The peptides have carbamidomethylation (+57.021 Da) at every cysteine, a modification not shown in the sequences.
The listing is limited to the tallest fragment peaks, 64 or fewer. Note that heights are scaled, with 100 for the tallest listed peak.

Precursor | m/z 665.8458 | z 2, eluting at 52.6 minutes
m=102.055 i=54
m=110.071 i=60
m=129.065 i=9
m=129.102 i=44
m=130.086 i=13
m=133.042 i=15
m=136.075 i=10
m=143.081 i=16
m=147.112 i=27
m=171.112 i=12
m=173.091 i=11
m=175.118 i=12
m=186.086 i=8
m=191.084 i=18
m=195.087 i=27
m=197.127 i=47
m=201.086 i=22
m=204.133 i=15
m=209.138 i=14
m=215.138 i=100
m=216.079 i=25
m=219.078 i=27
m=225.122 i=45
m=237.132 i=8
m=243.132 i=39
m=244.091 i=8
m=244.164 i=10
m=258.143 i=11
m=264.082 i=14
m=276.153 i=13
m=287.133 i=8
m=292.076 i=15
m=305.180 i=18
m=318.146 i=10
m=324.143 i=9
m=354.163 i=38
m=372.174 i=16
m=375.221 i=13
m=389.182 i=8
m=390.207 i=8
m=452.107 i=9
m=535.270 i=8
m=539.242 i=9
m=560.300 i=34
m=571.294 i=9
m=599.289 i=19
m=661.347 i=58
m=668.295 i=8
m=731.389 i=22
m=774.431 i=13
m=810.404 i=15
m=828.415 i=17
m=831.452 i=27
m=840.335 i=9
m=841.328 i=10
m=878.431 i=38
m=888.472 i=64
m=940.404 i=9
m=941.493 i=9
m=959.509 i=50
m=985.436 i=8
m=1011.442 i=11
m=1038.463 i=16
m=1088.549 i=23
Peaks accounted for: 147.112 (y1 +K) | 276.153 (y2 +E) | 375.221 (y3 +V) | 560.300 (y6 +GGA) | 661.347 (y7 +T) | 774.431 (y8 +L) | 831.452 (y9 +G) | 888.472 (y10 +G) | 959.509 (y11 +A) | 1088.549 (y12 +E) | 243.132 (b2 +EL) | 372.174 (b3 +E) | 129.102 (y1-H2O) | 130.086 (y1-NH3) | 258.143 (y2-H2O) | 941.493 (y11-H2O) | 225.122 (b2-H2O) | 354.163 (b3-H2O) | 539.242 (b6-H2O) | 102.055 (a1) | 215.138 (a2) | 129.065 (AG internal) | 171.112 (GL internal) | 173.091 (EA-CO internal) | 186.086 (AGG internal) | 201.086 (EA internal) | 287.133 (TGGA internal)
Leading candidate: ELEAGGLTGGAVEK - secure
Modifications: none
Formula: C56H95N15O22
Error: -0.4 ppm
Matched intensity: 56%
Bond coverage: 10 of 13
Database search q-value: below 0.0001
Source protein: Glucose-6-phosphate isomerase (GPI, A0A671TJT3)
Protein positions: 460-473
Taxon: Sparus aurata

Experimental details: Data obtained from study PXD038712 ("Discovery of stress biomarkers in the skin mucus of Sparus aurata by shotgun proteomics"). Taxon: Sparus aurata. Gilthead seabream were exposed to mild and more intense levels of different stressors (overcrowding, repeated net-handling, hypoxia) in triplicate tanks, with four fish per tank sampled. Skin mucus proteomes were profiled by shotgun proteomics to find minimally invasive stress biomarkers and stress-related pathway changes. Experimental condition: material: skin mucus; treatment: repeated net-handling. Proteins were cut into peptides with trypsin. The mass spectrometer used for acquisition was Q Exactive.